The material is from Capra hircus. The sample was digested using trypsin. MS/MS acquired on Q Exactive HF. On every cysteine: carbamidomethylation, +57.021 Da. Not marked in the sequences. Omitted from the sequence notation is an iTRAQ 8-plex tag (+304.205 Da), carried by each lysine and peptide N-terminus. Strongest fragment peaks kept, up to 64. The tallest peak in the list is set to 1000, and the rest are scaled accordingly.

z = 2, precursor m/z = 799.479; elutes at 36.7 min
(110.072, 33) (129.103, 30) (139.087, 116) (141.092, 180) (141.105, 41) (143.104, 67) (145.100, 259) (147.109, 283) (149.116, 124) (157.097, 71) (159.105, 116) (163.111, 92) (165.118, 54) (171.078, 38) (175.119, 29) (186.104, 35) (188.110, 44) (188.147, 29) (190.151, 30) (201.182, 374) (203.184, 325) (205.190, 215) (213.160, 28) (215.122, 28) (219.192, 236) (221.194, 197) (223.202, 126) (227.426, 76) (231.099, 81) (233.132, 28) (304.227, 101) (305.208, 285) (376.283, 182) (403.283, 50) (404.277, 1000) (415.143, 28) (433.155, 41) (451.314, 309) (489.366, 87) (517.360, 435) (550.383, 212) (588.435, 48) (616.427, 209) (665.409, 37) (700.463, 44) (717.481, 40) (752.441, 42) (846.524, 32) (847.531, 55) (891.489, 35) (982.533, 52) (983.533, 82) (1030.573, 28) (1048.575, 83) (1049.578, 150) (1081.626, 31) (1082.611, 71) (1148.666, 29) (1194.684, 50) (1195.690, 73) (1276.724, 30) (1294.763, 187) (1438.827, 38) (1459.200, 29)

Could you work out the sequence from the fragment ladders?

Neutral precursor mass: 1596.943 Da, from m/z 799.479 at charge 2+.

y-ion series, C-terminus onward, starting at 19.018 (water plus a proton):
y1 451.314: +432.296 = K(+304.21)
y2 550.383: +99.069 = V
y3 665.409: +115.026 = D
y4 752.441: +87.032 = S
y6 982.533: +230.092 = a gap that could be E + T, or M + V
y8 1194.684: +212.151 = a gap that could be L/I + V
Between the last y ion and the whole peptide (MH+): 403.27 = V with the terminal +304.21

Beginning at a proton (1.007), read the b ions from the N-terminus:
b1 404.277: +403.270 = V with the terminal +304.21
b2 517.360: +113.083 = L/I
b3 616.427: +99.067 = V
b4 717.481: +101.054 = T
b5 846.524: +129.043 = E
b7 1048.575: +202.051 = a gap that could be D + S
Between the last b ion and the whole peptide (MH+ - H2O): 531.37 = a gap that could be K(+304.21) + V

Assigned peptide VLVTESDVK, theoretical mass 1596.955 Da. Note that the steps do not separate L from I.

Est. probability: 99%
Fragment ions: 451.314 -> y1, 550.383 -> y2, 665.409 -> y3, 752.441 -> y4, 982.533 -> y6, 1194.684 -> y8, 404.277 -> b1, 517.360 -> b2, 616.427 -> b3, 717.481 -> b4, 846.524 -> b5, 1048.575 -> b7, 1030.573 -> b7-H2O, 376.283 -> a1, 489.366 -> a2, 588.435 -> a3, 433.155 -> int(TESD), 305.208 -> cleaved tag, 1195.690 -> y8+i